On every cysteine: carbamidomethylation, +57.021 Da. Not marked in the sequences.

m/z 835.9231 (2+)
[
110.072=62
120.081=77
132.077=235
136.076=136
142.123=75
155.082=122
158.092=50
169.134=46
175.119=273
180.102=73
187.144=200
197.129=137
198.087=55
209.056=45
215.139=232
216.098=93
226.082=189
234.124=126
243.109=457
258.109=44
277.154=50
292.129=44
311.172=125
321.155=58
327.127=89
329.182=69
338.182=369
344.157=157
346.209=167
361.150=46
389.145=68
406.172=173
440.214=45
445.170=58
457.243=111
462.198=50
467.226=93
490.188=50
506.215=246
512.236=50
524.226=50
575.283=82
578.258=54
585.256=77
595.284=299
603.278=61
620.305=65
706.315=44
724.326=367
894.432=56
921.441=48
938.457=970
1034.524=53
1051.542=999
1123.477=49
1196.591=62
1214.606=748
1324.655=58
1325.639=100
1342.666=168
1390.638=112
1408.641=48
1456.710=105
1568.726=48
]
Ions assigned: 175.119 y1, 338.182 y2, 467.226 y3, 595.284 y4, 724.326 y5, 938.457 y7, 1051.542 y8, 1214.606 y9, 1342.666 y10, 1456.710 y11, 215.139 b2, 329.182 b3, 457.243 b4, 620.305 b5, 158.092 y1-NH3, 321.155 y2-NH3, 578.258 y4-NH3, 706.315 y5-H2O, 1034.524 y8-NH3, 1196.591 y9-H2O, 1324.655 y10-H2O, 1325.639 y10-NH3, 197.129 b2-H2O, 311.172 b3-H2O, 440.214 b4-NH3, 603.278 b5-NH3, 187.144 a2, 198.087 int TN-H2O, 216.098 int TN, 243.109 int NQ, 258.109 int EQ, 277.154 int YL, 292.129 int QY, 344.157 int TNQ, 406.172 int NQY, 136.076 imm(Y)
Top candidate: LTNQYLTLEQEYR
Confidence: secure
Mods: none
Molecular formula: C74H115N19O25
Theoretical neutral mass: 1669.8312 Da
Precursor error: +0.3 ppm
Share of listed intensity explained: 74%
Cleavages seen: 10 of 12
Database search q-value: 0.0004
Stretches of unproven order: L1-T2, T7-L8

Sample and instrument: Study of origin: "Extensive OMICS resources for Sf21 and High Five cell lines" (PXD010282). The study covers Spodoptera frugiperda and Trichoplusia ni. The sample: strain: Sf21; material: cells; extract: tryptic peptides, high pH reversed-phase prefractionated; method: MaxQuant Andromeda peak list, HCD FTMS. Enzymatic digestion was performed using trypsin. Processing: isotope clusters collapsed and converted to charge 1; other peaks left as measured.